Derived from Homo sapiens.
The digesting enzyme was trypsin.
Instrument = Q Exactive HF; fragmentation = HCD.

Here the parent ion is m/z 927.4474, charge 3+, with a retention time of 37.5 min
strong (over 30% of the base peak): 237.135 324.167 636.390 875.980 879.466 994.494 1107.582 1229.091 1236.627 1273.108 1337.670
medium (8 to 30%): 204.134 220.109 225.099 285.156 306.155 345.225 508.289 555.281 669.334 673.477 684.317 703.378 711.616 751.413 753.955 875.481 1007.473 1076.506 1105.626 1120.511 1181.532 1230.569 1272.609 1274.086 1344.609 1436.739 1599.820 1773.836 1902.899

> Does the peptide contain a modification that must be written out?
Yes, the peptide has propionamide on C11.

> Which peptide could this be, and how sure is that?
VHSPSGALEEC[+71.0371]YVTEIDQDKYAVR
Match probability: 0.90

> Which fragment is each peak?
237.14 b2
1337.67 y11
324.17 b3
994.49 y8
879.47 y7
636.39 y5
1273.11 y22 2+ M+1
1229.09 y21 2+
1107.58 y9
1236.63 y10
1436.74 y12
1272.61 y22 2+
225.10 internal HS
1599.82 y13
1773.84 y14
1344.61 b12
1007.47 b10
751.41 y6
1181.53 b11
555.28 internal PSGALE
669.33 y11 2+
508.29 y4
1902.90 y15
306.16 b3-H2O
345.23 y3

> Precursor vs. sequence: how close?
Taking 927.4447 as the calculated m/z, the error equals +2.9 ppm.

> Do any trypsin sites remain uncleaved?
Count: 1. Location: after K20.